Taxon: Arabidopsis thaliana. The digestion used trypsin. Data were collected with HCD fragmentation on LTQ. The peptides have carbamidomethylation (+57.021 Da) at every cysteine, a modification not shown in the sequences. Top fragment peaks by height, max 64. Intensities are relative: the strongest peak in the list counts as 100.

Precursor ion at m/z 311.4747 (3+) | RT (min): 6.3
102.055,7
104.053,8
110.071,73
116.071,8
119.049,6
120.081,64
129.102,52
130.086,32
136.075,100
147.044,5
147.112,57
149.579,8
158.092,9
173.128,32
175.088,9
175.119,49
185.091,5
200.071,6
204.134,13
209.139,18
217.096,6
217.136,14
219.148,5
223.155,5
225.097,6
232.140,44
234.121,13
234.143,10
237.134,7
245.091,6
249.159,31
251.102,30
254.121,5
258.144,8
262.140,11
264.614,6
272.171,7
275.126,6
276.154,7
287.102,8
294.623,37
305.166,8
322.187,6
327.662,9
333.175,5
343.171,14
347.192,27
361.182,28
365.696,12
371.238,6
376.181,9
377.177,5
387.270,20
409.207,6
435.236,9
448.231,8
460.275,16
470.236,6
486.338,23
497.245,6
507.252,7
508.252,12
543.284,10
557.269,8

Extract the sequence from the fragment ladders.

The neutral mass is 931.402 Da for the 3+ precursor at m/z 311.4747.

y ions, from the C-terminus, starting at water plus a proton (19.018):
y1 147.112: +128.094 = K
y2 262.140: +115.028 = D
y3 333.175: +71.035 = A
y4 470.236: +137.061 = H
y5 557.269: +87.033 = S
Interval from the last y ion to the full peptide (MH+): 375.14 = an unassigned stretch

Reading, N- to C-terminus: [gap 375.14]SHADK (unresolved stretches are given as masses).

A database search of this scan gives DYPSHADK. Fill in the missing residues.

DYP accounts for the 375.14 gap (calc. 375.143).
Whole peptide: calculated 931.404 Da, measured 931.402.

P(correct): 0.99
Peak identities: H immonium = 110.071; y1-H2O = 129.102; y1-NH3 = 130.086; Y immonium = 136.075; y1 = 147.112; a2 = 251.102; y2 = 262.140; y6^2 = 327.662; y3 = 333.175; y4 = 470.236; y5 = 557.269